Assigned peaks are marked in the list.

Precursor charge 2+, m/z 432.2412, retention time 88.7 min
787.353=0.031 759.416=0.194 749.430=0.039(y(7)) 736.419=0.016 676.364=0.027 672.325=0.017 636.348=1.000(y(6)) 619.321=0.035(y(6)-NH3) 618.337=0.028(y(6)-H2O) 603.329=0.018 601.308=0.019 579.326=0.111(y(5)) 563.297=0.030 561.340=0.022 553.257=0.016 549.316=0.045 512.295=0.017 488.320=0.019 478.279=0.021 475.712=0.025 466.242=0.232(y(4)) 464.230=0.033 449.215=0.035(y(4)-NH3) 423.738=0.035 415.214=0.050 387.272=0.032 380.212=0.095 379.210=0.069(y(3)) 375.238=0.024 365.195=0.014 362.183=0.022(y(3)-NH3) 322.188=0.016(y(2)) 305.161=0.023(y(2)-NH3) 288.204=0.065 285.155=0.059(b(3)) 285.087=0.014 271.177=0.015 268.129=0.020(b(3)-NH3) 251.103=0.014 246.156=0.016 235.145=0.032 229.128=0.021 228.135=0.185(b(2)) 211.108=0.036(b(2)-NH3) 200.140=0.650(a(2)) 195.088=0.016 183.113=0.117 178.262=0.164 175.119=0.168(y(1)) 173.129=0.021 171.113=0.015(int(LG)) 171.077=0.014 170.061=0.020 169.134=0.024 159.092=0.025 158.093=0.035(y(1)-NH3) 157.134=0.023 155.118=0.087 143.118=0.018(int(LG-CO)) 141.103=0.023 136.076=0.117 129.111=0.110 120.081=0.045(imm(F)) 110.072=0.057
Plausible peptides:
#1 NLGLSGFR [0.99]
Cleavages seen: 7 of 7; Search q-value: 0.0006; Protein: Probable chemotaxis protein methyltransferase (cheRch1, Q2KCH9); Location: 28-35; Organism: Rhizobium etli; Neutral mass: 862.468 Da

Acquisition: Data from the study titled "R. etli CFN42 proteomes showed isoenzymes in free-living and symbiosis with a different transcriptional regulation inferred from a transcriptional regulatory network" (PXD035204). The sample derives from Rhizobium etli CFN 42. The sample: strain: CFN42; material: free-living cells; setting: free-living culture; time: 6 h growth; medium: minimal medium with ammonium chloride and succinate. The protein sample was treated with trypsin for digestion. Spectra were acquired by HCD fragmentation; the instrument was LTQ.